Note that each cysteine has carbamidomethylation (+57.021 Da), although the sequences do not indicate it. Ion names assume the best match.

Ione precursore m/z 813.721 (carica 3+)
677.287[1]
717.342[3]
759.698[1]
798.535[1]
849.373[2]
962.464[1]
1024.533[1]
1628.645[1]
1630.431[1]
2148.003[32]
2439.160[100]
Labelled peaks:
2439.160	precursor
2148.003	y17
849.373	b7
962.464	b8
First choice: YKPESDELTAEK(hib)ITEFCHR
How sure: doubtful
Alternative assignments: YK(hib)PESDELTAEKITEFCHR [doubtful]
The site of the modification is ambiguous.
Neutral mass: 2438.141 Da

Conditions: The sample was obtained from Mus musculus. Experimental condition: material: kidney. The protease here was trypsin. Spectrometer: timsTOF Pro. Multiply charged fragments may be listed at their singly charged m/z, since the data were charge-deconvoluted.